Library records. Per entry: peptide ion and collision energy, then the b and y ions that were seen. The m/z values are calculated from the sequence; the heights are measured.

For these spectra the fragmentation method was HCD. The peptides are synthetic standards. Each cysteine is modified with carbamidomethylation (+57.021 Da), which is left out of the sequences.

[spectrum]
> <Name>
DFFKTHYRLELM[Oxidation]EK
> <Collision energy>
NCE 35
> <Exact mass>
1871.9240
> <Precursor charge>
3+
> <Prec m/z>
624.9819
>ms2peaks
[668.3399,100] <y10 2+>,
[147.1128,88] <y1>,
[263.1026,77] <b2>,
[732.3874,69] <y11 2+>,
[805.9216,64] <y12 2+>,
[617.8161,42] <y9 2+>,
[669.3355,35] <b10 2+>,
[725.8775,24] <b11 2+>,
[549.2866,17] <y8 2+>,
[536.2748,14] <y4>,
[778.4015,14] <y6>,
[423.1908,10] <y3>,
[799.3952,10] <b12 2+>,
[1097.5659,8] <y8>,
[410.1711,6] <b3>,
[548.2722,6] <b8 2+>,
[639.3137,6] <b5>,
[1335.6726,6] <y10>,
[604.8142,5] <b9 2+>,
[776.3726,5] <b6>,
[934.5026,5] <y7>,
[467.7549,4] <y7 2+>,
[665.3174,4] <y5>,
[212.0990,2] <y3 2+>

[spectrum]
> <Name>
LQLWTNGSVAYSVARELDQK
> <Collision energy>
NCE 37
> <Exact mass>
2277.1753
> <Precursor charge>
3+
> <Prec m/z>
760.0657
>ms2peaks
[242.1499,100] <b2>,
[1279.6641,26] <y11>,
[1045.5636,24] <y9>,
[355.2340,20] <b3>,
[147.1128,19] <y1>,
[275.1714,19] <y2>,
[1208.6270,19] <y10>,
[869.4420,13] <y16 2+>,
[818.9181,9] <y15 2+>,
[859.4632,9] <y7>,
[958.5316,9] <y8>,
[788.4261,8] <y6>,
[1378.7325,8] <y12>,
[640.3357,6] <y11 2+>,
[761.8966,6] <y14 2+>,
[1522.7860,6] <y14>,
[390.1983,5] <y3>,
[962.4816,5] <y17 2+>,
[1465.7645,5] <y13>,
[1636.8290,5] <y15>,
[1737.8766,5] <y16>,
[604.8171,4] <y10 2+>,
[900.4574,4] <b8>

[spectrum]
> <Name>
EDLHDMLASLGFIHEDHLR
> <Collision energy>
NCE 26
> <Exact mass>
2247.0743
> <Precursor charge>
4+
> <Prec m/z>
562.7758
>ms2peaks
[562.2858,100] <y9 2+>,
[662.3439,35] <y11 2+>,
[697.8624,20] <y12 2+>,
[618.8278,17] <y10 2+>,
[741.2872,6] <b6>,
[403.6988,5] <y6 2+>,
[533.7751,5] <y8 2+>,
[806.3904,5] <y6>,
[854.3713,5] <b7>,
[460.2408,4] <y7 2+>,
[669.3315,4] <y5>,
[412.8876,3] <y10 3+>,
[754.4044,3] <y13 2+>,
[925.4084,3] <b8>,
[175.1190,2] <y1>,
[425.2619,2] <y3>,
[427.6893,2] <b7 2+>,
[441.8983,2] <y11 3+>,
[463.2078,2] <b8 2+>,
[540.2889,2] <y4>,
[919.4744,2] <y7>,
[1012.4404,2] <b9>

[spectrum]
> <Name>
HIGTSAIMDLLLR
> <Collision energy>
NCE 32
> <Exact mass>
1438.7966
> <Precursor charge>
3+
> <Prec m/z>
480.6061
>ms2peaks
[629.3981,100] <y5>,
[567.2885,89] <b6>,
[760.4386,84] <y6>,
[514.3712,51] <y4>,
[680.3726,50] <b7>,
[401.2871,32] <y3>,
[175.1190,17] <y1>,
[288.2030,17] <y2>,
[251.1503,14] <b2>,
[496.2514,11] <b5>,
[926.4400,11] <b9>,
[873.5226,6] <y7>,
[409.2194,5] <b4>,
[380.7229,3] <y6 2+>,
[308.1717,2] <b3>,
[811.4131,2] <b8>,
[1039.5240,2] <b10>,
[284.1479,1] <b6 2+>

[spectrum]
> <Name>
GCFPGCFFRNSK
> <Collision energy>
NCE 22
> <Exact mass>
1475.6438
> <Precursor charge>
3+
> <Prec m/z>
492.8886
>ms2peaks
[556.7689,100] <y9 2+>,
[630.3032,98] <y10 2+>,
[218.0594,30] <b2>,
[365.1278,5] <b3>,
[508.2426,4] <y8 2+>,
[147.1128,1] <y1>

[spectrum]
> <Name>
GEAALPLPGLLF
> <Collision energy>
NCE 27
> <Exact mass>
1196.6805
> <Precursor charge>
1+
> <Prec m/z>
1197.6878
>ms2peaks
[546.3286,100] <y5>,
[756.4655,53] <y7>,
[919.5247,15] <b10>,
[539.2824,13] <b6>,
[652.3665,13] <b7>,
[442.2296,8] <b5>,
[869.5495,8] <y8>,
[1032.6088,8] <b11>,
[329.1456,7] <b4>,
[806.4407,5] <b9>,
[258.1085,3] <b3>

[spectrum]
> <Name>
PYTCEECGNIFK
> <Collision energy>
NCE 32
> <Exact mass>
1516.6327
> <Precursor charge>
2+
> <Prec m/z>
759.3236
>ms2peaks
[1257.5238,100] <y10>,
[261.1234,75] <b2>,
[294.1812,55] <y2>,
[1156.4762,49] <y9>,
[738.3604,33] <y6>,
[996.4455,33] <y8>,
[867.4029,31] <y7>,
[1420.5872,31] <y11>,
[362.1711,30] <b3>,
[147.1128,24] <y1>,
[578.3297,23] <y5>,
[1111.3820,22] <b9>,
[780.2869,12] <b6>,
[407.2653,11] <y3>,
[651.2443,11] <b5>,
[1224.4659,10] <b10>,
[521.3082,9] <y4>,
[522.2017,9] <b4>,
[578.7417,8] <y9 2+>,
[940.3175,5] <b7>,
[629.2656,4] <y10 2+>,
[710.7972,2] <y11 2+>

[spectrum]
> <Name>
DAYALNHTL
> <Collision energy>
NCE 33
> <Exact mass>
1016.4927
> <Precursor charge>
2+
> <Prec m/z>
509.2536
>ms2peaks
[668.3726,100] <y6>,
[597.3355,61] <y5>,
[370.2085,59] <y3>,
[350.1347,57] <b3>,
[187.0713,54] <b2>,
[484.2514,43] <y4>,
[831.4359,28] <y7>,
[421.1718,15] <b4>,
[233.1496,9] <y2>,
[416.2216,7] <y7 2+>,
[132.1019,4] <y1>,
[299.1714,4] <y5 2+>,
[393.1825,3] <b7 2+>